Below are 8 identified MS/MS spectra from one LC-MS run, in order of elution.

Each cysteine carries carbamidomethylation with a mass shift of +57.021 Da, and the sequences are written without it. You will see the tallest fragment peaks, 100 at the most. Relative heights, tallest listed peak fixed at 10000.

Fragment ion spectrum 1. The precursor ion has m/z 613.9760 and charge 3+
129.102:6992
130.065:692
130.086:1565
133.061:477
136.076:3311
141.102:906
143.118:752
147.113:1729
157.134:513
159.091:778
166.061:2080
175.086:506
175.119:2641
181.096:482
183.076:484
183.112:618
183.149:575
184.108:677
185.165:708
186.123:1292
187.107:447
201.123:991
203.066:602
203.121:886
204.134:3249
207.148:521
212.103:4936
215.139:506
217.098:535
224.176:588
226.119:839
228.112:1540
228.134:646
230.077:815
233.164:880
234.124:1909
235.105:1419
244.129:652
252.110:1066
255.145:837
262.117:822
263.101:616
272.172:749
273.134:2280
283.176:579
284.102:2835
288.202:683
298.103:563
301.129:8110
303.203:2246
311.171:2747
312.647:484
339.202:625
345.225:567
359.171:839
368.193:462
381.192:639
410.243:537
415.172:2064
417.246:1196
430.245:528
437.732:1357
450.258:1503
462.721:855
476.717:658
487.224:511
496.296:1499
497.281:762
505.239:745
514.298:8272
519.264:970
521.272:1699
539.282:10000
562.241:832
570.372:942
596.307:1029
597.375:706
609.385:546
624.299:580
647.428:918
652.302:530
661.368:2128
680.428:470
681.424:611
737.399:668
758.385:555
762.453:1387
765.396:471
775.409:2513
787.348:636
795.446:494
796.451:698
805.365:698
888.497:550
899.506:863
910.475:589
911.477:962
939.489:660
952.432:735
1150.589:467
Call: YHNFKDFINFPNVGK, 99%
Precursor error: -2.3 ppm
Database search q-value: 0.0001
Neutral mass: 1838.906 Da
Order not fixed by the main ion series: Y1-H2
Annotation: 514.298 [y5]; 301.129 [b2]; 129.102 [y1-H2O]; 136.076 [immonium Y]; 204.134 [y2]; 311.171 [int PNV]; 775.409 [y7]; 273.134 [a2]; 303.203 [y3]; 661.368 [y6]; 415.172 [b3]; 147.113 [y1]; 130.086 [y1-NH3]; 186.123 [y2-H2O]; 417.246 [y4]; 359.171 [int NFP]; 562.241 [b4]; 505.239 [int NFKD]; 952.432 [b7]; 805.365 [b6]; 476.717 [b7++]; 787.348 [b6-H2O]; 758.385 [y7-NH3]; 888.497 [y8]; 1150.589 [y10]; 368.193 [int PNVG]; 187.107 [y2-NH3]

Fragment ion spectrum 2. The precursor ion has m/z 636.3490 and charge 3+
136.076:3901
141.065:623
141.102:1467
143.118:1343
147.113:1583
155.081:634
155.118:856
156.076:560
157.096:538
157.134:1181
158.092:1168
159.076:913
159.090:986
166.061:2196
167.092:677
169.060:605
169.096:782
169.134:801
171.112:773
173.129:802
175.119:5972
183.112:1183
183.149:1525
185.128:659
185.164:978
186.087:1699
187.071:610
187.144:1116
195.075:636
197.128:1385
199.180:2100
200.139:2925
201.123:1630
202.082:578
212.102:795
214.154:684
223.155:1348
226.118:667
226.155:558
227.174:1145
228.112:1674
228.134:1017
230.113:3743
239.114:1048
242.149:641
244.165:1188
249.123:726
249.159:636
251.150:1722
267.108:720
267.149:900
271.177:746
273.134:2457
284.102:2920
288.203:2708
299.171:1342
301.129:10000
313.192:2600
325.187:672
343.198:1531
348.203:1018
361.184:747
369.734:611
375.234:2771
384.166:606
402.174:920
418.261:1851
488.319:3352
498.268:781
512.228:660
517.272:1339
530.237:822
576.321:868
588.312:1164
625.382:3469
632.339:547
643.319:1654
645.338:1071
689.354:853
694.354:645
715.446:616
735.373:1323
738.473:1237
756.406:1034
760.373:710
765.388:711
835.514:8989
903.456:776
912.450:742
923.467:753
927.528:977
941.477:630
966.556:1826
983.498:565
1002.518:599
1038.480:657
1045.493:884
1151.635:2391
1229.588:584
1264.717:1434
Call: YHTQLLGQMPLHISLR, 99%
Precursor error: +0.2 ppm
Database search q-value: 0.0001
Neutral mass: 1906.025 Da
Order not fixed by the main ion series: Y1-H2, G7-Q8
Annotation: 301.129 [b2]; 835.514 [y7]; 175.119 [y1]; 136.076 [immonium Y]; 230.113 [int TQ]; 625.382 [y5]; 488.319 [y4]; 375.234 [y3]; 288.203 [y2]; 313.192 [y5++]; 273.134 [a2]; 1151.635 [y10]; 199.180 [int LL-CO]; 418.261 [y7++]; 966.556 [y8]; 251.150 [int LH]; 186.087 [int GQ]; 643.319 [b5]; 201.123 [int IS]; 343.198 [int TQL]; 1264.717 [y11]; 223.155 [int LH-CO]; 143.118 [int LG-CO]; 299.171 [int LGQ]; 183.112 [int IS-H2O]; 158.092 [y1-NH3]; 227.174 [int LL]; 239.114 [int HT]; 756.406 [b6]; 348.203 [int PLH]; 402.174 [b3]; 576.321 [y10++]; 530.237 [b4]; 173.129 [int IS-CO]; 212.102 [int TQ-H2O]; 171.112 [int LG]; 923.467 [b8-H2O]; 271.177 [y2-NH3]; 214.154 [int QL-CO]; 325.187 [int TQL-H2O]; 512.228 [b4-H2O]; 242.149 [int QL]; 941.477 [b8]; 369.734 [y6++]; 384.166 [b3-H2O]

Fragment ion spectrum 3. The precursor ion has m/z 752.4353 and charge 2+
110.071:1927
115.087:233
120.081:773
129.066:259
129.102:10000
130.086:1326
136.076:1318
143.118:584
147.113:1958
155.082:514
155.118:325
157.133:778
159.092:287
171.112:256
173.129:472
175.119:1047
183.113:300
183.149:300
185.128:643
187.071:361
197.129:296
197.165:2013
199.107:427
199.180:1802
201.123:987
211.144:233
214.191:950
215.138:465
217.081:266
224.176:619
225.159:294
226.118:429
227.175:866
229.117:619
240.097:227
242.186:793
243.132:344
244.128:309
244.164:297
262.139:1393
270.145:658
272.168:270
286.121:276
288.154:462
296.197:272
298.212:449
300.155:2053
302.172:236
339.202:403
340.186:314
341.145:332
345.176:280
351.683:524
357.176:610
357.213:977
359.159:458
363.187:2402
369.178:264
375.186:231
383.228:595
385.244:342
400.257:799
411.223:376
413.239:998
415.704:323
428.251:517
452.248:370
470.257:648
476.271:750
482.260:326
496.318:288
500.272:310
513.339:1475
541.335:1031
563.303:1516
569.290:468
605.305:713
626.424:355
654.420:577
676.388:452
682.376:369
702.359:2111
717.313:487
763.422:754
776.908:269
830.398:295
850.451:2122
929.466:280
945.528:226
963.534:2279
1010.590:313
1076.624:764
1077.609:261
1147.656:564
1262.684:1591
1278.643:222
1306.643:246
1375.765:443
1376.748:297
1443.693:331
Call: KIDAIISSLSITDK, 99%
Precursor error: +0.3 ppm
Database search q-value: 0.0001
Neutral mass: 1502.856 Da
Order not fixed by the main ion series: none
Annotation: 129.102 [y1-H2O]; 363.187 [y3]; 963.534 [y9]; 850.451 [y8]; 300.155 [int IDA]; 147.113 [y1]; 1262.684 [y12]; 563.303 [y5]; 513.339 [a5]; 262.139 [y2]; 130.086 [y1-NH3]; 541.335 [b5]; 413.239 [int IDAI]; 357.213 [b3]; 214.191 [a2]; 400.257 [a4]; 242.186 [b2]; 1076.624 [y10]; 763.422 [y7]; 476.271 [y4]; 270.145 [int ISS-H2O]; 224.176 [b2-H2O]; 654.420 [b6]; 1147.656 [y11]; 428.251 [b4]; 288.154 [int ISS]; 676.388 [y6]; 298.212 [int AII]; 1375.765 [y13]; 339.202 [b3-H2O]; 411.223 [b4-NH3]; 626.424 [a6]; 385.244 [int AIIS]; 340.186 [b3-NH3]; 1010.590 [b10-H2O]; 244.128 [y2-H2O]; 225.159 [b2-NH3]; 345.176 [y3-H2O]; 302.172 [int SIT]; 375.186 [int SSLS]; 945.528 [y9-H2O]

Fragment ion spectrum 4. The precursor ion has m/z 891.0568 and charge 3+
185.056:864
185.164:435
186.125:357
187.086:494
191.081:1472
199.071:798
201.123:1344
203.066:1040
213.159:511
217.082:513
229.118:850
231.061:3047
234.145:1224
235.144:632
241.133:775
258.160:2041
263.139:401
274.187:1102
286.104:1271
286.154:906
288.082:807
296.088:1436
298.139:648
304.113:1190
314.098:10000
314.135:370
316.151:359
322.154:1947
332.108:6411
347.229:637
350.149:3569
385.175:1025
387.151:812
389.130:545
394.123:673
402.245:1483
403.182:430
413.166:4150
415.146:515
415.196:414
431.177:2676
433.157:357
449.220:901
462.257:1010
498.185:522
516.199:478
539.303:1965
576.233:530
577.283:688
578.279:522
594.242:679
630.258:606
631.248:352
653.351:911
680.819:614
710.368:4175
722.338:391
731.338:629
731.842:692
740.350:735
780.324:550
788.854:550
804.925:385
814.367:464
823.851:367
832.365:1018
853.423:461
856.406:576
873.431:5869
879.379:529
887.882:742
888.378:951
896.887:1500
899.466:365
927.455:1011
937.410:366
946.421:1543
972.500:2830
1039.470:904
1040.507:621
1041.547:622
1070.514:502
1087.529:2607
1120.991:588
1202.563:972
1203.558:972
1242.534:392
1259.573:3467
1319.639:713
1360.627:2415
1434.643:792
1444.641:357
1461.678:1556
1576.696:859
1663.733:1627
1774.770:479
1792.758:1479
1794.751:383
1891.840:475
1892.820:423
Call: DDTVYWVESDTTGDDVYGNHQVR, 99%
Precursor error: +0.6 ppm
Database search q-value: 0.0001
Neutral mass: 2670.149 Da
Order not fixed by the main ion series: V22-R23
Annotation: 314.098 [b3-H2O]; 332.108 [b3]; 873.431 [y7]; 710.368 [y6]; 413.166 [b4-H2O]; 350.149 [int YW]; 1259.573 [y11]; 231.061 [b2]; 972.500 [y8]; 431.177 [b4]; 1087.529 [y9]; 1360.627 [y12]; 258.160 [int WV-CO]; 539.303 [y4]; 322.154 [int YW-CO]; 1663.733 [y15]; 1461.678 [y13]; 946.421 [y17++]; 896.887 [y16++]; 402.245 [y3]; 1792.758 [y16]; 201.123 [int TV]; 304.113 [a3]; 274.187 [y2]; 203.066 [a2]; 832.365 [y15++]; 1203.558 [y10 13C]; 1202.563 [y10]; 888.378 [y16-NH3++]; 653.351 [y5]; 286.154 [int WV]; 1039.470 [y18++]; 449.220 [int VYW]; 1576.696 [y14]; 229.118 [int VE]; 387.151 [int GDDV]; 288.082 [int GDD]; 199.071 [int DT-H2O]; 887.882 [y16-H2O++]; 731.842 [y13++ 13C]; 594.242 [b5]; 298.139 [int DTV-H2O]; 235.144 [int VY-CO]; 731.338 [y13++]; 680.819 [y12++]; 1120.991 [y19++]; 856.406 [y7-NH3]; 788.854 [y14++]; 780.324 [b6]; 389.130 [int TGDD]; 576.233 [b5-H2O]; 879.379 [b7]; 217.082 [int DT]; 1070.514 [y9-NH3]; 1774.770 [y16-H2O]; 1891.840 [y17]; 814.367 [y21+++]; 403.182 [a4]; 415.196 [int WVE]; 263.139 [int VY]; 1242.534 [y11-NH3]; 722.338 [y13-H2O++]; 823.851 [y15-NH3++]; 937.410 [y17-H2O++]; 316.151 [int DTV]; 433.157 [int ESDT]; 1444.641 [y13-NH3]

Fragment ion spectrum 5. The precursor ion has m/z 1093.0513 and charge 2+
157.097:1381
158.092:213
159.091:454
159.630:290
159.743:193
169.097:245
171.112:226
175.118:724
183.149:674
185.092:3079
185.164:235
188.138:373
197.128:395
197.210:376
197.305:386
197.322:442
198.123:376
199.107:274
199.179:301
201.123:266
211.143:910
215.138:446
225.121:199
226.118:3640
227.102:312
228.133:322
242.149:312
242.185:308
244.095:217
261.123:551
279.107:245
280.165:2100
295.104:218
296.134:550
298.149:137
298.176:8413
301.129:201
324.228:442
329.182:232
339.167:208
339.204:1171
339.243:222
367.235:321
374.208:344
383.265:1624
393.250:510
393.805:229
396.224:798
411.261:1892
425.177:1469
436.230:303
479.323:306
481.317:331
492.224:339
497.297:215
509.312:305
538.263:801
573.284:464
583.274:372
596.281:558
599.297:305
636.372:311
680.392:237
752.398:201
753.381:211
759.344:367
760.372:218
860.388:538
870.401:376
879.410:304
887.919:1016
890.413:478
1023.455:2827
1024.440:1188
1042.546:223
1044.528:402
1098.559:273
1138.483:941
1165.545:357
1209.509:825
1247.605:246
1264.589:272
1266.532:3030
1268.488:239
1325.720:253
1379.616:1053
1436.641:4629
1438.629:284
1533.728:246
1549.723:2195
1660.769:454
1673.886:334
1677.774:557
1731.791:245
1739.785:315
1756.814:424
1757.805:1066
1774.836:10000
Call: SPLLPQLGLGADYTYSNGYR, 99%
Precursor error: +1.3 ppm
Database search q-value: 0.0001
Neutral mass: 2184.088 Da
Order not fixed by the main ion series: S1-P2, S16-Y19
Annotation: 1774.836 [y16]; 298.176 [b3]; 1436.641 [y13]; 226.118 [int PQ]; 185.092 [b2]; 1266.532 [y11]; 1023.455 [y8]; 1549.723 [y14]; 280.165 [b3-H2O]; 411.261 [b4]; 383.265 [a4]; 157.097 [a2]; 339.204 [int LPQ]; 1757.805 [y16-NH3]; 1379.616 [y12]; 887.919 [y16++]; 1138.483 [y9]; 211.143 [int PL]; 1209.509 [y10]; 396.224 [int PQLG]; 175.118 [y1]; 183.149 [int PL-CO]; 596.281 [y5]; 1677.774 [y15]; 860.388 [y7]; 393.250 [b4-H2O]; 1660.769 [y15-NH3]; 324.228 [int PLL]; 1756.814 [y16-H2O]; 198.123 [int PQ-CO]; 759.344 [y6]; 492.224 [y4-NH3]; 228.133 [int GLG]; 242.149 [int QL]; 636.372 [b6]; 879.410 [y16-NH3++]; 1325.720 [b13]; 171.112 [int LG]; 244.095 [int GAD]; 158.092 [y1-NH3]

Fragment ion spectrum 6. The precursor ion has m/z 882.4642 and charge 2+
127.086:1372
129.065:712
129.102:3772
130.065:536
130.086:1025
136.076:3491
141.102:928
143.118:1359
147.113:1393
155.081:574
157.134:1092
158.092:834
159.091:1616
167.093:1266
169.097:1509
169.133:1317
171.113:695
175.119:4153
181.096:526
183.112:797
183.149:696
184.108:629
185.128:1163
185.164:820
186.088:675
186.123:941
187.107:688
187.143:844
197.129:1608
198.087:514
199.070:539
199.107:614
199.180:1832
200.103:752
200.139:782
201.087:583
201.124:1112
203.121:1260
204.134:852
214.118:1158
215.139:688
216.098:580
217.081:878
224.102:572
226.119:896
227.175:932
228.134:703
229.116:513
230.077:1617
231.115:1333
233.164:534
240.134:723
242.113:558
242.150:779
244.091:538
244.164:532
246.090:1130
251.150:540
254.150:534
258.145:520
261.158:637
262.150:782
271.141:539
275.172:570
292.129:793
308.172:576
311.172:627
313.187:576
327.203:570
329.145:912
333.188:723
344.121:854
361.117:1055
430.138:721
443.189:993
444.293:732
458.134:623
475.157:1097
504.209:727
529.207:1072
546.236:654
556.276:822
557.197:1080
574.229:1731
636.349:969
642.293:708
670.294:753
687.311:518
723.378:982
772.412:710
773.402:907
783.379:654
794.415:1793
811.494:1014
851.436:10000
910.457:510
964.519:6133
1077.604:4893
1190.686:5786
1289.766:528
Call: MNDNVLLIGASGFVGTR, 90%
Precursor error: +5.8 ppm
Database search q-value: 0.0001
Neutral mass: 1762.914 Da
Order not fixed by the main ion series: M1-N2, G12-V14, G15-T16
Annotation: 851.436 [y9]; 964.519 [y10]; 1190.686 [y12]; 1077.604 [y11]; 175.119 [y1]; 794.415 [y8]; 574.229 [b5]; 246.090 [b2]; 475.157 [b4]; 557.197 [b5-NH3]; 361.117 [b3]; 443.189 [int NDNV]; 723.378 [y7]; 636.349 [y6]; 329.145 [int DNV]; 344.121 [int NDN]; 158.092 [y1-NH3]; 292.129 [int SGF]; 242.150 [int IGA]; 240.134 [int VGT-H2O]; 333.188 [y3]; 546.236 [a5]; 458.134 [b4-NH3]; 216.098 [int GAS]; 327.203 [int NVL]; 1289.766 [y13]; 258.145 [int VGT]; 687.311 [b6]; 198.087 [int GAS-H2O]

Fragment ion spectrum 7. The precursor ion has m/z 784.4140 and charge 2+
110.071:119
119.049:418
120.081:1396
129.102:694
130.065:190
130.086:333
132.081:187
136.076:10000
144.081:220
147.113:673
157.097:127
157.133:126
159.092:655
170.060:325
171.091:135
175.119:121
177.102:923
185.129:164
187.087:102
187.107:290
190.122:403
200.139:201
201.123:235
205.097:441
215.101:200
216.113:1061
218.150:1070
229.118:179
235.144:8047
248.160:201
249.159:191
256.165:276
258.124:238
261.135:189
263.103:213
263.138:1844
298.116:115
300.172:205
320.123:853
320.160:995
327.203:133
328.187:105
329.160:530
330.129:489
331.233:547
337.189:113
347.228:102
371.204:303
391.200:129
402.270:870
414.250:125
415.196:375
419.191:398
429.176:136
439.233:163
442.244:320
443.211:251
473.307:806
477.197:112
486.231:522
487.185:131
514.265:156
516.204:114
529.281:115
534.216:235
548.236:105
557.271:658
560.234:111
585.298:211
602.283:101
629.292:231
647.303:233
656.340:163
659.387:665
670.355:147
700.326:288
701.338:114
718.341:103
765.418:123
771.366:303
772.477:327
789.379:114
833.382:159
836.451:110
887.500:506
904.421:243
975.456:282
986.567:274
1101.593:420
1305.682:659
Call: YVGFDVDLWAAIAK, 99%
Precursor error: +3.3 ppm
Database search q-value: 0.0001
Neutral mass: 1566.813 Da
Order not fixed by the main ion series: Y1-V2
Annotation: 136.076 [immonium Y]; 235.144 [a2]; 263.138 [b2]; 120.081 [immonium F]; 218.150 [y2]; 320.160 [b3]; 177.102 [int GF-CO]; 402.270 [y4]; 320.123 [int GFD]; 473.307 [y5]; 129.102 [y1-H2O]; 147.113 [y1]; 659.387 [y6]; 1305.682 [y12]; 159.092 [immonium W]; 331.233 [y3]; 329.160 [int WAA]; 486.231 [int DLWA]; 887.500 [y8]; 330.129 [int DVD]; 205.097 [int GF]; 1101.593 [y10]; 419.191 [int VGFD]; 415.196 [int DLW]; 130.086 [y1-NH3]; 772.477 [y7]; 442.244 [int LWAA]; 371.204 [int LWA]; 187.107 [int DV-CO]; 256.165 [int AAI]; 986.567 [y9]; 443.211 [int DVDL]; 258.124 [int WA]; 201.123 [y2-NH3]; 263.103 [int FD]; 300.172 [int LW]; 200.139 [y2-H2O]; 215.101 [int DV]; 229.118 [int DL]; 185.129 [int AI]; 514.265 [int VDLW]; 327.203 [int AAIA]; 157.097 [int VG]; 157.133 [int AI-CO]; 477.197 [int FDVD]; 328.187 [int VDL]

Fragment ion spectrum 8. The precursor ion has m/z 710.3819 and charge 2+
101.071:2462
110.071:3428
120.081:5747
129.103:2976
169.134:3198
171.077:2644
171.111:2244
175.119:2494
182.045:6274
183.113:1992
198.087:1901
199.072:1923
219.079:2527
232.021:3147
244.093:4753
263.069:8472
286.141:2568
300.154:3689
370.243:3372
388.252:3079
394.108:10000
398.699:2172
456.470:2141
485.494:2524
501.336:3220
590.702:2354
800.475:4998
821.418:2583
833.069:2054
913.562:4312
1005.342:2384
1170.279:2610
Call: DM(ox)MLLDALIQLK, 95%
Precursor error: -1.5 ppm
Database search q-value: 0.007
Neutral mass: 1418.749 Da
Order not fixed by the main ion series: D1-M2, D6-L8, Q10-K12
Annotation: 394.108 [b3]; 263.069 [b2]; 800.475 [y7]; 913.562 [y8]; 300.154 [int LDA]; 370.243 [y3-H2O]; 501.336 [y4]; 388.252 [y3]; 129.103 [y1-H2O]; 101.071 [immonium Q]; 199.072 [b2-CH4SO]

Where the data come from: Source species: Escherichia coli. Digest: trypsin. The instrument in this experiment was Q Exactive; ions were fragmented by HCD.